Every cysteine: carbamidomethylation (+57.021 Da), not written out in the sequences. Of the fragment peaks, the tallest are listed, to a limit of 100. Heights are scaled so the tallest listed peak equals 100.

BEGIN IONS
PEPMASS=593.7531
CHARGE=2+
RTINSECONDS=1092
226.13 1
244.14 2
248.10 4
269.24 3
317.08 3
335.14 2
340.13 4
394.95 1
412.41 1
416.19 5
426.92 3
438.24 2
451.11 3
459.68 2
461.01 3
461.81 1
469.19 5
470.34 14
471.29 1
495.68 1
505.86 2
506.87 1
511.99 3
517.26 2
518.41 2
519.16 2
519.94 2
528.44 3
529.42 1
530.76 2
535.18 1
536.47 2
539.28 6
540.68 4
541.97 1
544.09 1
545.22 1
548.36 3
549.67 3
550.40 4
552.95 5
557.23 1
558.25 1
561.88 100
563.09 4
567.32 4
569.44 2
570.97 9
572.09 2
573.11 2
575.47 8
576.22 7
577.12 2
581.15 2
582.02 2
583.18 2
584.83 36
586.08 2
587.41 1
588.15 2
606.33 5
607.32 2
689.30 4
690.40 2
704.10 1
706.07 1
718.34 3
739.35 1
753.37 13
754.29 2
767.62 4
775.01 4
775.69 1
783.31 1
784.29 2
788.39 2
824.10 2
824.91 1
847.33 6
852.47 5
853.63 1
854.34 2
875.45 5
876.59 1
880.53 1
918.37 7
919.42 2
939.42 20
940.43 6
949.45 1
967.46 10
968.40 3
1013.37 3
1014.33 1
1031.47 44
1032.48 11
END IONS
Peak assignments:
* 248.10 = b2
* 269.24 = y2
* 317.08 = b3-H2O
* 340.13 = y3
* 416.19 = b4-H2O
* 469.19 = y4
* 470.34 = y8^2
* 550.40 = y9^2
* 584.83 = p-H2O^2
* 606.33 = y5
* 607.32 = y5 iso1
* 718.34 = b6
* 753.37 = y6
* 754.29 = y6 iso1
* 847.33 = b7
* 852.47 = y7
* 853.63 = y7 iso1
* 918.37 = b8
* 919.42 = b8 iso1
* 939.42 = y8
* 940.43 = y8 iso1
* 1013.37 = b9-H2O
* 1014.33 = b9-H2O iso1
* 1031.47 = b9
* 1032.48 = b9 iso1
Candidate: SCSVM(+15.99)HEALH
Certainty: very strong
Modifications: oxidation on M5 | Elemental formula: C47H75N15O17S2 | Theoretical neutral mass: 1185.4907 Da | Explained intensity: 43% | Backbone bonds with an ion: 9 of 9 | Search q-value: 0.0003 | Measured neutral mass: 1185.492 Da | Order not shown by the fragments: none

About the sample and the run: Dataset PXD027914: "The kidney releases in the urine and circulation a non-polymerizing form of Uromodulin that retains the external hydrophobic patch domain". The sample comes from Homo sapiens. Experimental condition: method: Orbitrap Fusion Lumos, chymotrypsin digest, CID. Proteins were cut into peptides with chymotrypsin. Fragment ions were generated by CID. MS2 resolution: low (0.5 m/z tolerance).